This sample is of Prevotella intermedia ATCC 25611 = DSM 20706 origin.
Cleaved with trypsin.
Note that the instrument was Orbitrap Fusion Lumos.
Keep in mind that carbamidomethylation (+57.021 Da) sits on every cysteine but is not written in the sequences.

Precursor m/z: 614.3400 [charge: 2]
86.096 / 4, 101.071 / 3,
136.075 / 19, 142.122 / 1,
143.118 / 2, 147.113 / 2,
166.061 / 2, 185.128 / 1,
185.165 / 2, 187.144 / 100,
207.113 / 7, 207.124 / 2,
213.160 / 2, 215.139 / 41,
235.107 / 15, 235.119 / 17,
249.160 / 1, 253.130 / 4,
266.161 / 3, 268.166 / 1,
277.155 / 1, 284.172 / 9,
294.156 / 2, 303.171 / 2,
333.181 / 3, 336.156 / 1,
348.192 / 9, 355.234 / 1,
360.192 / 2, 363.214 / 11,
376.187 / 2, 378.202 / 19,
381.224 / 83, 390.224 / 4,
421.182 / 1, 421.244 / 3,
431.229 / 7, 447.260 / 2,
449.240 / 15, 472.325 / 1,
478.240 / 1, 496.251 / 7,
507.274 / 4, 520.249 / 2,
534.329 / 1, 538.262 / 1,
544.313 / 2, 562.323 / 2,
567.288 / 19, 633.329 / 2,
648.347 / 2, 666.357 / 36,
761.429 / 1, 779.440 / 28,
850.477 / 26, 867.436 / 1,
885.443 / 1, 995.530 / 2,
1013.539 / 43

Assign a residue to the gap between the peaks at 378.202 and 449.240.
Peak-to-peak difference 71.038; matches alanine (A), residue mass 71.037.

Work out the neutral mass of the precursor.
Evaluating 2 × (m/z − 1.00728) gives 1226.665 Da.

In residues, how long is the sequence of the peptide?
The peptide has 11 residues.

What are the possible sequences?
TIYAIVADPHK
Confidence in the match: confident, 99%
Competing matches: none

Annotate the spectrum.
187.14 = a2 | 381.22 = y3 | 1013.54 = y9 | 215.14 = b2 | 666.36 = y6 | 779.44 = y7 | 850.48 = y8 | 378.20 = b3 | 567.29 = y5 | 136.08 = imm Y | 235.12 = internal PH | 449.24 = b4 | 235.11 = internal YA | 363.21 = y3-H2O | 348.19 = internal IYA | 284.17 = y2 | 207.11 = internal YA-CO | 431.23 = b4-H2O | 496.25 = y4 | 390.22 = y7^2 | 86.10 = imm L/I | 507.27 = y9^2 | 266.16 = y2-H2O | 421.24 = a4 | 544.31 = b5-H2O | 147.11 = y1 | 185.17 = internal IV-CO | 213.16 = internal IV | 562.32 = b5 | 207.12 = internal PH-CO | 360.19 = b3-H2O | 648.35 = y6-H2O | 995.53 = y9-H2O | 447.26 = internal YAIV | 185.13 = internal AI | 355.23 = internal AIVA | 249.16 = internal IY-CO | 534.33 = a5 | 421.18 = internal ADPH | 478.24 = y4-H2O | 277.16 = internal IY | 761.43 = y7-H2O

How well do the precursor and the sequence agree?
The theoretical value, m/z 614.3402, yields a relative error of -0.4 ppm.

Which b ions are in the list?
b2, b3, b4 and b5.